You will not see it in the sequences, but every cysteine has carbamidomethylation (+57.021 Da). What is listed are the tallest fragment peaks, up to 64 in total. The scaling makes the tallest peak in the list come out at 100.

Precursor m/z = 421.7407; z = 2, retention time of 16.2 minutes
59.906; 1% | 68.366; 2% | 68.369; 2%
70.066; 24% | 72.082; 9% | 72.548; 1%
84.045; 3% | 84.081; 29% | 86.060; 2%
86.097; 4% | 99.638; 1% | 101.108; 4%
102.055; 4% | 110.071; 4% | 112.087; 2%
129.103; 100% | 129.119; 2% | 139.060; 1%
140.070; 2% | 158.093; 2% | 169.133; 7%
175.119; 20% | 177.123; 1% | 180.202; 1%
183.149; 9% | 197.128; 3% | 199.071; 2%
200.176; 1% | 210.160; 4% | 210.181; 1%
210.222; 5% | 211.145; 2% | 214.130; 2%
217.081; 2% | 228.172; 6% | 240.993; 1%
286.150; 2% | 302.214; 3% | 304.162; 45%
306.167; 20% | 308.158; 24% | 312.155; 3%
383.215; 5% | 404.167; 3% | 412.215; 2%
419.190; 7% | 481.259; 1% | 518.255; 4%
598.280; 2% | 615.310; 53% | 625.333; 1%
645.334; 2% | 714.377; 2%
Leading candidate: KVPVDER
ID confidence: 99%
Modifications: none
Formula: C36H63N11O12
Precursor mass error: +1.3 ppm
Bond coverage: 6 of 6
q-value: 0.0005
Observed mass: 841.467 Da
Termini: one end was not made by the enzyme
Labelled peaks:
59.906; 1% = ? | 68.366; 2% = ? | 68.369; 2% = ?
70.066; 24% = immonium P | 72.082; 9% = immonium V | 72.548; 1% = ?
84.045; 3% = immonium E-H2O | 84.081; 29% = immonium K-NH3 | 86.060; 2% = ?
86.097; 4% = ? | 99.638; 1% = ? | 101.108; 4% = a1
102.055; 4% = immonium E | 110.071; 4% = ? | 112.087; 2% = immonium R-NH3
129.103; 100% = ? | 129.119; 2% = ? | 139.060; 1% = ?
140.070; 2% = ? | 158.093; 2% = y1-NH3 | 169.133; 7% = int. VP-CO
175.119; 20% = y1 | 177.123; 1% = ? | 180.202; 1% = ?
183.149; 9% = ? | 197.128; 3% = int. VP | 199.071; 2% = ?
200.176; 1% = a2 | 210.160; 4% = b2-H2O | 210.181; 1% = ?
210.222; 5% = ? | 211.145; 2% = b2-NH3 | 214.130; 2% = ?
217.081; 2% = ? | 228.172; 6% = b2 | 240.993; 1% = ?
286.150; 2% = y2-H2O | 302.214; 3% = ? | 304.162; 45% = y2
306.167; 20% = ? | 308.158; 24% = y5(2+) | 312.155; 3% = int. PVD
383.215; 5% = ? | 404.167; 3% = ? | 412.215; 2% = ?
419.190; 7% = y3 | 481.259; 1% = ? | 518.255; 4% = y4
598.280; 2% = y5-NH3 | 615.310; 53% = y5 | 625.333; 1% = ?
645.334; 2% = ? | 714.377; 2% = y6

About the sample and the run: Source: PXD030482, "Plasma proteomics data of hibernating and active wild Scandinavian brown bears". Species: Ursus arctos arctos. The sample: material: blood plasma (EDTA); extract: 50K MWCO filter permeate. Protein digestion was performed with trypsin. Instrument: Q Exactive HF (fragmentation by HCD).